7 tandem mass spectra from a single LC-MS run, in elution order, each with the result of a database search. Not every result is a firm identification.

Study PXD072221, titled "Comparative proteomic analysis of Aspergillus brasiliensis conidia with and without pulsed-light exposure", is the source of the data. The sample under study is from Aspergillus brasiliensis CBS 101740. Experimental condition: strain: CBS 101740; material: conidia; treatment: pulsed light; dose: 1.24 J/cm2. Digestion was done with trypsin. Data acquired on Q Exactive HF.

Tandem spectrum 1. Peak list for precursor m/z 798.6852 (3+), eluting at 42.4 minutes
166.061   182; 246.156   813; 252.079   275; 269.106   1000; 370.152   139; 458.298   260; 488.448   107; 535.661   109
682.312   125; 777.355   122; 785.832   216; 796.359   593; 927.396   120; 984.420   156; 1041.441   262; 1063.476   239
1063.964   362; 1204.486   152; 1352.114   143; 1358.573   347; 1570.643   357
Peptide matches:
- MHTFGLHPDGPFGGM(ox)GGSAYDAR	45%
- MHTFGLHPDGP(ox)FGGMGGSAYDAR	30%
- MHTFGLHP(ox)DGPFGGMGGSAYDAR	10%
The site of the modification is ambiguous.
Assignments for the leading candidate:
166.061   182 "?"; 246.156   813 "y(2)+"; 252.079   275 "?"; 269.106   1000 "b(2)+"; 370.152   139 "b(3)+"; 458.298   260 "?"; 488.448   107 "?"; 535.661   109 "?"
682.312   125 "y(6)+"; 777.355   122 "parent-CH4SO+++"; 785.832   216 "y(16)++"; 796.359   593 "y(8)+"; 927.396   120 "?"; 984.420   156 "?"; 1041.441   262 "?"; 1063.476   239 "y(21)++"
1063.964   362 "?"; 1204.486   152 "y(12)+"; 1352.114   143 "?"; 1358.573   347 "y(14)+"; 1570.643   357 "y(16)+"

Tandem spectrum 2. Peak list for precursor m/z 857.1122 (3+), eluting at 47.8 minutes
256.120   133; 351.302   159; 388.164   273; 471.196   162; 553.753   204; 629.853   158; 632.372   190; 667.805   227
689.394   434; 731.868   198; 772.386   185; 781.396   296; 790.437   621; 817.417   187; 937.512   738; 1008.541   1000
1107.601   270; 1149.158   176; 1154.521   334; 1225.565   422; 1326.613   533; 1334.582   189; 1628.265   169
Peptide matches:
- VAGSAISHHMDIDKVAFTGSTLVGR	90%
Mods: none
Calculated mass: 2568.3119 Da
Assignments:
256.120   133 "?"; 351.302   159 "?"; 388.164   273 "?"; 471.196   162 "?"; 553.753   204 "b(11)++"; 629.853   158 "?"; 632.372   190 "y(6)+"; 667.805   227 "b(13)++"
689.394   434 "y(7)+"; 731.868   198 "b(14)++"; 772.386   185 "b(15)-H2O++"; 781.396   296 "b(15)++"; 790.437   621 "y(8)+"; 817.417   187 "?"; 937.512   738 "y(9)+"; 1008.541   1000 "y(10)+"
1107.601   270 "y(11)+"; 1149.158   176 "?"; 1154.521   334 "?"; 1225.565   422 "?"; 1326.613   533 "?"; 1334.582   189 "?"; 1628.265   169 "?"

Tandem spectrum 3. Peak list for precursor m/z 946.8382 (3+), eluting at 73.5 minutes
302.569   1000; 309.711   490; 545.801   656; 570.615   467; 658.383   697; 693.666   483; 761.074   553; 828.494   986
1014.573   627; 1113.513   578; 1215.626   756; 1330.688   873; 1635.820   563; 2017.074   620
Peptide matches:
- LTHNKPGTGALLSFADSNWGLSISVPR	90%
Mods: none
Calculated mass: 2837.4824 Da
Assignments:
302.569   1000 "?"; 309.711   490 "?"; 545.801   656 "b(11)++"; 570.615   467 "?"; 658.383   697 "y(6)+"; 693.666   483 "?"; 761.074   553 "?"; 828.494   986 "y(8)+"
1014.573   627 "y(9)+"; 1113.513   578 "?"; 1215.626   756 "y(11)+"; 1330.688   873 "y(12)+"; 1635.820   563 "y(15)+"; 2017.074   620 "?"

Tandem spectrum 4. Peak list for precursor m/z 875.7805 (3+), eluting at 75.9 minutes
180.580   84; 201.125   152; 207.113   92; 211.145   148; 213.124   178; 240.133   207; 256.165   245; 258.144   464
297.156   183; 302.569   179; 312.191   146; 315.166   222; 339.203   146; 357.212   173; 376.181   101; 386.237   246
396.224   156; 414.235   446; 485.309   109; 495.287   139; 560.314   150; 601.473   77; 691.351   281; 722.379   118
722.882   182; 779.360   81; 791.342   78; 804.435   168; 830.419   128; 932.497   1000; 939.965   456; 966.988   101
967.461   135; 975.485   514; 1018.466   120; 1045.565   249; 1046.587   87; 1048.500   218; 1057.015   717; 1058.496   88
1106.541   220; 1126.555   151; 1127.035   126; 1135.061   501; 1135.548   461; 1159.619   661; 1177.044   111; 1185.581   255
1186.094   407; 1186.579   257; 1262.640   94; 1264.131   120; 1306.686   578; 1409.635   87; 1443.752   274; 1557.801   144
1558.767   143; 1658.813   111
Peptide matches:
- VGVTGVYAGYTNHFNIGALMQTGVR	99%
Mods: none
Calculated mass: 2624.3169 Da
Assignments:
180.580   84 "?"; 201.125   152 "VT internal"; 207.113   92 "?"; 211.145   148 "?"; 213.124   178 "?"; 240.133   207 "GVT-H2O internal"; 256.165   245 "b(3)+"; 258.144   464 "GVT internal"
297.156   183 "?"; 302.569   179 "?"; 312.191   146 "?"; 315.166   222 "GVTG internal"; 339.203   146 "b(4)-H2O+"; 357.212   173 "b(4)+"; 376.181   101 "?"; 386.237   246 "a(5)+"
396.224   156 "b(5)-H2O+"; 414.235   446 "b(5)+"; 485.309   109 "?"; 495.287   139 "b(6)-H2O+"; 560.314   150 "y(5)+"; 601.473   77 "?"; 691.351   281 "y(6)+"; 722.379   118 "y(13)++"
722.882   182 "y(13)++ iso1"; 779.360   81 "?"; 791.342   78 "?"; 804.435   168 "b(9)+"; 830.419   128 "?"; 932.497   1000 "y(9)+"; 939.965   456 "y(17)++"; 966.988   101 "?"
967.461   135 "?"; 975.485   514 "y(18)++"; 1018.466   120 "?"; 1045.565   249 "y(10)+"; 1046.587   87 "?"; 1048.500   218 "y(19)-NH3++"; 1057.015   717 "y(19)++"; 1058.496   88 "?"
1106.541   220 "y(20)++"; 1126.555   151 "y(21)-NH3++"; 1127.035   126 "?"; 1135.061   501 "y(21)++"; 1135.548   461 "?"; 1159.619   661 "y(11)+"; 1177.044   111 "?"; 1185.581   255 "y(22)++"
1186.094   407 "?"; 1186.579   257 "?"; 1262.640   94 "?"; 1264.131   120 "?"; 1306.686   578 "y(12)+"; 1409.635   87 "?"; 1443.752   274 "y(13)+"; 1557.801   144 "y(14)+"
1558.767   143 "?"; 1658.813   111 "?"

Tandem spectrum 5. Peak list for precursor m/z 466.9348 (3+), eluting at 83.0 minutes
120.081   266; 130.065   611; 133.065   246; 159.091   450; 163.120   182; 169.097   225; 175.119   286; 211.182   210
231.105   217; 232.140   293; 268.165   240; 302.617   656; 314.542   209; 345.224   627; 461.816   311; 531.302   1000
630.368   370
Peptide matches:
- TWTLPAVVWIGR	90%
Mods: none
Calculated mass: 1397.7820 Da
Assignments:
120.081   266 "?"; 130.065   611 "?"; 133.065   246 "?"; 159.091   450 "immonium W"; 163.120   182 "?"; 169.097   225 "PA internal"; 175.119   286 "y(1)+"; 211.182   210 "?"
231.105   217 "?"; 232.140   293 "y(2)+"; 268.165   240 "PAV internal"; 302.617   656 "?"; 314.542   209 "?"; 345.224   627 "y(3)+"; 461.816   311 "?"; 531.302   1000 "y(4)+"
630.368   370 "y(5)+"

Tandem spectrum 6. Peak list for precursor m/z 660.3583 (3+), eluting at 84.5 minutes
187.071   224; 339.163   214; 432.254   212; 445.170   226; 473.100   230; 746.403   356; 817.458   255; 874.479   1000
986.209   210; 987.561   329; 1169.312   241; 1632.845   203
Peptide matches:
- EFGEVLFVAIGASQVGTVR	90%
Mods: none
Calculated mass: 1978.0524 Da
Assignments:
187.071   224 "GE internal"; 339.163   214 "?"; 432.254   212 "y(4)+"; 445.170   226 "b(4)-H2O+"; 473.100   230 "?"; 746.403   356 "y(7)+"; 817.458   255 "y(8)+"; 874.479   1000 "y(9)+"
986.209   210 "?"; 987.561   329 "y(10)+"; 1169.312   241 "?"; 1632.845   203 "?"

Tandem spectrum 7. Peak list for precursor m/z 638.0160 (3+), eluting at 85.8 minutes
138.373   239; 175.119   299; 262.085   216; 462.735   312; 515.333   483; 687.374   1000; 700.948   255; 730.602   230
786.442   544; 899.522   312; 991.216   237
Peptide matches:
- M(ox)NAIAPNLTALVGDLVGAR	90%
Mods: oxidation on M1
Calculated mass: 1911.0248 Da
Assignments:
138.373   239 "?"; 175.119   299 "y(1)+"; 262.085   216 "b(2)+"; 462.735   312 "?"; 515.333   483 "y(5)+"; 687.374   1000 "y(7)+"; 700.948   255 "?"; 730.602   230 "?"
786.442   544 "y(8)+"; 899.522   312 "y(9)+"; 991.216   237 "?"